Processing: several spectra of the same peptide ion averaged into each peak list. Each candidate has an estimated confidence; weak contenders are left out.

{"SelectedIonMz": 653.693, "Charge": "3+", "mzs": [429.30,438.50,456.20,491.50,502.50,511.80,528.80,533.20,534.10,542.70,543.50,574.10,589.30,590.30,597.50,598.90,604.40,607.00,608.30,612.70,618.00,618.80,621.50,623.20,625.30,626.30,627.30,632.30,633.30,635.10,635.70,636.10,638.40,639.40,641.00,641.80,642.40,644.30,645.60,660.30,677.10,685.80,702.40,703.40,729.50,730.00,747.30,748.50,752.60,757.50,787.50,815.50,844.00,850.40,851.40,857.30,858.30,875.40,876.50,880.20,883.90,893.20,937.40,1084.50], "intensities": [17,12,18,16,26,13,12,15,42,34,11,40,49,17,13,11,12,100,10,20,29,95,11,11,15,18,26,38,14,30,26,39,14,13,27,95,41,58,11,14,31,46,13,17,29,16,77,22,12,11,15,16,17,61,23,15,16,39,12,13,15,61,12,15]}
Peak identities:
  589.30 y5
  660.30 y6
  747.30 y7
  875.40 y8
  511.80 y9^2
  598.90 y11^2
  752.60 y14^2
  880.20 y16^2
  456.20 b4
  850.40 b8
  937.40 b9
  1084.50 b10
  542.70 b10^2
  607.00 b11^2
  685.80 b13^2
  729.50 b14^2
  893.20 b17^2
  632.30 b6-H2O
  590.30 y5 iso1
  633.30 b6-H2O iso1
  851.40 b8 iso1
  876.50 y8 iso1
Top candidate: LSVRPPLSSFQSASDIVR
Confidence: high
Modifications: none
Elemental formula: C86H143N25O27
Share of listed intensity explained: 41%
Protein match: Mitochondrial ornithine transporter 1 (ort1, O59674)
Location: 153-170
Organism: Schizosaccharomyces pombe

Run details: Taxonomy: Schizosaccharomyces pombe. The fragmentation method was CID. Fragment m/z values are accurate only to about 0.5.